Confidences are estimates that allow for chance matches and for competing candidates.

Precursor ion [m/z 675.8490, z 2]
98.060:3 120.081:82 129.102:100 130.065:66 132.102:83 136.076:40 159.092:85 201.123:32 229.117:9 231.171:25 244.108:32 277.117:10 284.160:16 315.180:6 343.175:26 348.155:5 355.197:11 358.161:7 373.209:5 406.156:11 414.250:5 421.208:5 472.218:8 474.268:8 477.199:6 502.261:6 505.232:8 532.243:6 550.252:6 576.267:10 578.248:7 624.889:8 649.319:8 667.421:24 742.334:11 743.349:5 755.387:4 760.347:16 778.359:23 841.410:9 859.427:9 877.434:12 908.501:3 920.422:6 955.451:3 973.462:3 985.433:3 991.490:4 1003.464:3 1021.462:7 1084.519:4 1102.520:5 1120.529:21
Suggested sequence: VTTAFEEVWGVI - 0.99
PTMs: none
Formula: C64H95N13O19
Calculated mass: 1349.6867 Da
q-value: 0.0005
Taxon: Mus musculus
Measured neutral mass: 1349.683 Da
Annotation: 120.081 (imm. F), 132.102 (y1+), 159.092 (imm. W), 201.123 (b2+), 229.117 (internal-EV), 231.171 (y2+), 244.108 (internal-WG), 277.117 (internal-FE), 284.160 (b3-H2O+), 343.175 (internal-VWG), 348.155 (internal-AFE), 355.197 (b4-H2O+), 358.161 (internal-EEV), 373.209 (b4+), 421.208 (internal-TTAF), 472.218 (internal-EVWG), 474.268 (y4+), 477.199 (internal-AFEE), 502.261 (b5-H2O+), 505.232 (internal-FEEV), 649.319 (b6+), 760.347 (b7-H2O+), 778.359 (b7+), 859.427 (b8-H2O+), 877.434 (b8+), 1102.520 (b10-H2O+), 1120.529 (b10+)

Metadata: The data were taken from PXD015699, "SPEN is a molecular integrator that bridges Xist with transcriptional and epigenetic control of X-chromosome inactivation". The origin of the sample is Mus musculus. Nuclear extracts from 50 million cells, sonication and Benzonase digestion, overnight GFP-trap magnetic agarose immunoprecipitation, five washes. Conditions of this sample: material: nuclear extract; extract: GFP-trap immunoprecipitate. The proteins had been digested by trypsin. MS/MS on Q Exactive HF-X, fragmentation by HCD.